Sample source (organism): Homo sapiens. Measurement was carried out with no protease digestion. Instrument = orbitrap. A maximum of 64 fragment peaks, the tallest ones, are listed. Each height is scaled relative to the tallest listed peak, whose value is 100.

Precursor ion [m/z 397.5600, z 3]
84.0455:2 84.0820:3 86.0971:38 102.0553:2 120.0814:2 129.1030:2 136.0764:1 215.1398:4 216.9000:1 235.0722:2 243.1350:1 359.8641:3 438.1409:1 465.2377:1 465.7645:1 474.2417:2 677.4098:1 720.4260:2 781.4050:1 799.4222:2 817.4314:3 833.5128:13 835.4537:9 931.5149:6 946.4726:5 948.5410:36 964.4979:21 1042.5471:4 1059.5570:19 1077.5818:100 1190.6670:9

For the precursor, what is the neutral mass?
The calculation (m/z − 1.00728) × 3 returns 1189.658 Da.

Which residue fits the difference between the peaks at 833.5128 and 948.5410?
That is a gap of 115.0282, so it matches aspartate (D) (residue mass 115.0269).

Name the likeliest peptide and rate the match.
LEDRNKRFI - 99%

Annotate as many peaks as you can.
{"immonium E-H2O": 84.0455, "immonium K-NH3": 84.0820, "immonium L/I": 86.0971, "immonium E": 102.0553, "immonium F": 120.0814, "a(2)": 215.1398, "b(2)": 243.1350, "y(8)+++": 359.8641, "y(7)-H2O++": 465.7645, "y(5)": 677.4098, "y(6)": 833.5128, "y(7)-NH3": 931.5149, "y(7)": 948.5410, "b(8)-NH3": 1042.5471, "y(8)": 1077.5818, "prec": 1190.6670}